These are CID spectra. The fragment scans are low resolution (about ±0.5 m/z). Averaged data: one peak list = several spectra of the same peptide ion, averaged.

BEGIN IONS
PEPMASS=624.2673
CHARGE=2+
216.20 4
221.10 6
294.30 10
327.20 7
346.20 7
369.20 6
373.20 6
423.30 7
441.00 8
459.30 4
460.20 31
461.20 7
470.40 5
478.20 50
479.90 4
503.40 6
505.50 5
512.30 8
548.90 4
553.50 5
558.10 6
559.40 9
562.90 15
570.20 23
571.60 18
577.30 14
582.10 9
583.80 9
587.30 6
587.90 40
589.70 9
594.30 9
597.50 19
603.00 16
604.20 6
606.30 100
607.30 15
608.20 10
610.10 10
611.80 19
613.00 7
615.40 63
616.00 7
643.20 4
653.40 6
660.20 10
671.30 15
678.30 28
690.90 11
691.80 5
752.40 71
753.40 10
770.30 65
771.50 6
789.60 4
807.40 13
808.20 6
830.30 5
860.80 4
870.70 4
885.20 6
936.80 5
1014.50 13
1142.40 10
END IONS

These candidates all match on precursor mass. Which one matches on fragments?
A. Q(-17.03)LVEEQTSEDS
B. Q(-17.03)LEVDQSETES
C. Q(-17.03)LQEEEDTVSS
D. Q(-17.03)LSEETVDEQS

The answer is D, Q(-17.03)LSEETVDEQS. Totals of matched b and y ions: 3 for A, 1 for B, 1 for C and 12 for D.

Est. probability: 99%
Identified fragments:
216.20 y2-H2O
294.30 b3-H2O
346.20 y3-NH3
423.30 b4-H2O
460.20 y4-H2O
478.20 y4
570.20 b5
577.30 y5
615.40 precursor-H2O 2+
653.40 b6-H2O
660.20 y6-H2O
671.30 b6
678.30 y6
752.40 b7-H2O
770.30 b7
807.40 y7
885.20 b8
1014.50 b9
1142.40 b10